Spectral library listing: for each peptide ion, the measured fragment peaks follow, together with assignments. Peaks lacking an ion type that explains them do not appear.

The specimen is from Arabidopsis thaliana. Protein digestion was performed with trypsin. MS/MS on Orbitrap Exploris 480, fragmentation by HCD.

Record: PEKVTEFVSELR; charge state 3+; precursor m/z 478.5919
(831.438,18) b7
(750.421,21) y6
(684.360,16) b6
(660.346,206) y11-NH3 2+
(604.340,17) y10 2+
(603.350,47) y5
(504.276,149) y4
(454.266,11) b4
(288.203,66) y2
(271.178,11) y2-NH3
(227.103,15) b2
(201.123,23) int. VT
(199.108,13) a2
(175.119,77) y1
(173.128,16) int. VT-CO
(158.093,18) y1-NH3
(120.081,999) immonium F
Assignment confidence: very high, 99%

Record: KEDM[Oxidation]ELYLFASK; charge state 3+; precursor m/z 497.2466
(762.344,62) b6
(728.397,129) y6
(649.247,148) b5
(585.249,51) b5-CH4SO
(565.330,133) y5
(452.250,196) y4
(332.195,88) int. LFA
(305.183,87) y3
(240.133,53) b2-H2O
(234.144,97) y2
(216.134,56) y2-H2O
(147.113,505) y1
(136.076,849) immonium Y
(130.086,260) y1-NH3
(129.102,999) y1-H2O
(120.081,752) immonium F
Assignment confidence: very high, 99%

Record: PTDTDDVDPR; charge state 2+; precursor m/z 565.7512
(1033.432,46) y9
(932.396,44) y8
(859.339,34) b8
(817.362,47) y7
(645.232,28) b6
(530.207,48) b5
(486.267,32) y4
(332.106,29) int. DTD
(314.133,57) b3
(272.171,999) y2
(255.144,40) y2-NH3
(199.107,88) b2
(175.119,423) y1
(171.111,96) a2
Assignment confidence: very high, 99%

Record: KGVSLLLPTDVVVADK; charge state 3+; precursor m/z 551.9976
(943.508,410) y9
(925.501,120) y9-H2O
(846.461,326) y8
(745.412,297) y7
(711.481,394) b7
(630.386,87) y6
(603.363,92) b12-NH3 2+
(598.392,764) b6
(580.379,125) b6-H2O
(531.312,107) y5
(485.313,363) b5
(472.259,440) y9 2+
(432.243,219) y4
(333.177,267) y3
(262.141,100) y2
(147.113,525) y1
(130.087,336) y1-NH3
(129.102,999) y1-H2O
Assignment confidence: very high, 99%